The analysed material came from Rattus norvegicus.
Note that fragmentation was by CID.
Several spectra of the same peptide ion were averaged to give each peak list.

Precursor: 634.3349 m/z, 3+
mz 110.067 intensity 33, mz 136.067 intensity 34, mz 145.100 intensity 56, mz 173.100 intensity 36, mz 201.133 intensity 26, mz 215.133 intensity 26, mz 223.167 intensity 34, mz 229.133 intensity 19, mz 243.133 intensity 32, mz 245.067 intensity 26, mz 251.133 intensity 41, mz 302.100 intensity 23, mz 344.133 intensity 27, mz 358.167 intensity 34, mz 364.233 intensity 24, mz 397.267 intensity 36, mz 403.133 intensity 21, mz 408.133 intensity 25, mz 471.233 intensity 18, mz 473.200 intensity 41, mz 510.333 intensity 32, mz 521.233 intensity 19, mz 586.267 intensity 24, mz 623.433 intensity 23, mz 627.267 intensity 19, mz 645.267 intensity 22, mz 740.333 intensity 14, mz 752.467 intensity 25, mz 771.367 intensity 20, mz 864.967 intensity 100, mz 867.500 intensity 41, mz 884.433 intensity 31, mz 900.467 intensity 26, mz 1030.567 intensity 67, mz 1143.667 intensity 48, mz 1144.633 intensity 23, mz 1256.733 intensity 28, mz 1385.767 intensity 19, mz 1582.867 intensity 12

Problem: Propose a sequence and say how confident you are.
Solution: TADDLEIIYDELLHIK, 99%

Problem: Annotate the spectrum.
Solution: y3 = 397.267, y4 = 510.333, y5 = 623.433, y6 = 752.467, y7 = 867.500, y8 = 1030.567, y9 = 1143.667, y10 = 1256.733, y11 = 1385.767, y14(2+) = 864.967, y15(2+) = 900.467, b2 = 173.100, b4 = 403.133, b6 = 645.267, b6-H2O = 627.267, b7-H2O = 740.333, a2 = 145.100, int(LE) = 243.133, int(ADD) = 302.100, int(DLE) = 358.167, int(LLH) = 364.233, int(IYDE) = 521.233

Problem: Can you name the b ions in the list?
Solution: b2, b4 and b6.